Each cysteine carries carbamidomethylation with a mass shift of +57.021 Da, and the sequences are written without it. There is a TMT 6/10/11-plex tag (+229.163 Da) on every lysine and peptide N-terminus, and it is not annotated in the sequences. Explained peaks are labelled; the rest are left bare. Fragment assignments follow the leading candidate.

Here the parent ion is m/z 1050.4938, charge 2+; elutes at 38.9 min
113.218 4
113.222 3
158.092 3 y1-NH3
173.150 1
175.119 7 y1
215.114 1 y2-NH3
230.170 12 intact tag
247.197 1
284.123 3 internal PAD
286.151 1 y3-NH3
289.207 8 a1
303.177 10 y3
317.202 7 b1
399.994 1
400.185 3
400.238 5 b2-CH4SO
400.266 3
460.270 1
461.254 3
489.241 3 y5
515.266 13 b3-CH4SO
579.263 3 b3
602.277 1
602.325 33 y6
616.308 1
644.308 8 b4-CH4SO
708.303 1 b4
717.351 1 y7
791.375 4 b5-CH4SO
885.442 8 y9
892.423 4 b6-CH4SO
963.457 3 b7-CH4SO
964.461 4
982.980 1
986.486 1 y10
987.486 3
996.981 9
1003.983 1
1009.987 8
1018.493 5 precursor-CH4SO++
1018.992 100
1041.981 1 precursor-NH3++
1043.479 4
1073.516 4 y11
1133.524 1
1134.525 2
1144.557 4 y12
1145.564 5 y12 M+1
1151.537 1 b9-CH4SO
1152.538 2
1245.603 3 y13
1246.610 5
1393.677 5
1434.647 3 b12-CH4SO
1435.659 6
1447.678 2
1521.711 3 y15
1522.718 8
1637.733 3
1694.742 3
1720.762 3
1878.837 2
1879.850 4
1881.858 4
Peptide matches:
1) SM[Oxidation]DEFTASTPADLGEAGR (prob. 0.99)
Modifications: oxidation on M2
Molecular formula: C84[13C]4H139N22[15N]O34S
Mass error: +2.4 ppm
Bonds covered: 13 of 17
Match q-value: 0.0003
Order not shown by the fragments: M2-D3, P10-A11, G14-E15, A16-G17

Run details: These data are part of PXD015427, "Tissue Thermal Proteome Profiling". The sample derives from Rattus norvegicus. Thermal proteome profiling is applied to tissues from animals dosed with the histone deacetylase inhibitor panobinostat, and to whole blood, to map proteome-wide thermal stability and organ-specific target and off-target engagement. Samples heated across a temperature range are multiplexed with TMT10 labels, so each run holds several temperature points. Cleaved with trypsin. MS/MS on Q Exactive, fragmentation by HCD.